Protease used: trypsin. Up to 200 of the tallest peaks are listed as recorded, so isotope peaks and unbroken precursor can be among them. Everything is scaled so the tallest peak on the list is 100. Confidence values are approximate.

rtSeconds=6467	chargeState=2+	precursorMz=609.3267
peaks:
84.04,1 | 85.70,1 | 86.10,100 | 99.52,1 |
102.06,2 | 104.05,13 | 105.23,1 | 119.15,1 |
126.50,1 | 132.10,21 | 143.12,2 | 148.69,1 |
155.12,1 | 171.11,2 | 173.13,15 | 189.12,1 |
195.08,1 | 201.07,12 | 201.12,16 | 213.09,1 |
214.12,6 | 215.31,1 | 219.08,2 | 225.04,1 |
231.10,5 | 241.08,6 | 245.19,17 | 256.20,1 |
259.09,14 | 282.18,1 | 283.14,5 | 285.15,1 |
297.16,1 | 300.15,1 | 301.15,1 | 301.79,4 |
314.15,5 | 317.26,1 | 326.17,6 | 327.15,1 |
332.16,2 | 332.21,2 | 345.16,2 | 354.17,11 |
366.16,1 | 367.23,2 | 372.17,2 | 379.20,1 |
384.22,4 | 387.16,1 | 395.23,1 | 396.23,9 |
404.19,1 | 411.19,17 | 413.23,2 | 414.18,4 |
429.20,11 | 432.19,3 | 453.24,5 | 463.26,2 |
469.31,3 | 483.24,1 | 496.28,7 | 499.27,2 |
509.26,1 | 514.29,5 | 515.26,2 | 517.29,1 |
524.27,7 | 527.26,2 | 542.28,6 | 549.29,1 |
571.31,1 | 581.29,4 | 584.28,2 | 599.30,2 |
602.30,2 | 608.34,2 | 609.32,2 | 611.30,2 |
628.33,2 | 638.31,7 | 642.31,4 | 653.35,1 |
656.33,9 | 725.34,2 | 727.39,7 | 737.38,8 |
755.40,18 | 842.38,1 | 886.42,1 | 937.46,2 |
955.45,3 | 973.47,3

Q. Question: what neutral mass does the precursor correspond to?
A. M = (m/z − 1.00728) × 2 = 1216.639 Da.

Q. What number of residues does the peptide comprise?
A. It contains 12 residues.

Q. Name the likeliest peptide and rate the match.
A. EEIGIGGVMSLL, 99%

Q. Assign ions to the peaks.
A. 132.10 (y1), 245.19 (y2), 332.21 (y3), 463.26 (y4), 259.09 (b2), 372.17 (b3), 429.20 (b4), 542.28 (b5), 599.30 (b6), 656.33 (b7), 755.40 (b8), 886.42 (b9), 973.47 (b10), 241.08 (b2-H2O), 354.17 (b3-H2O), 411.19 (b4-H2O), 524.27 (b5-H2O), 581.29 (b6-H2O), 638.31 (b7-H2O), 737.38 (b8-H2O), 955.45 (b10-H2O), 102.06 (a1), 231.10 (a2), 514.29 (a5), 628.33 (a7), 727.39 (a8), 143.12 (int(IG-CO)), 171.11 (int(IG)), 173.13 (int(SL-CO)), 201.07 (int(MS-H2O)), 201.12 (int(SL)), 214.12 (int(GGV)), 219.08 (int(MS)), 285.15 (int(GIGG)), 314.15 (int(MSL-H2O)), 332.16 (int(MSL)), 345.16 (int(GGVM)), 84.04 (immonium E-H2O), 86.10 (immonium L/I), 104.05 (immonium M)

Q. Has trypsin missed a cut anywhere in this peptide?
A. Zero missed sites.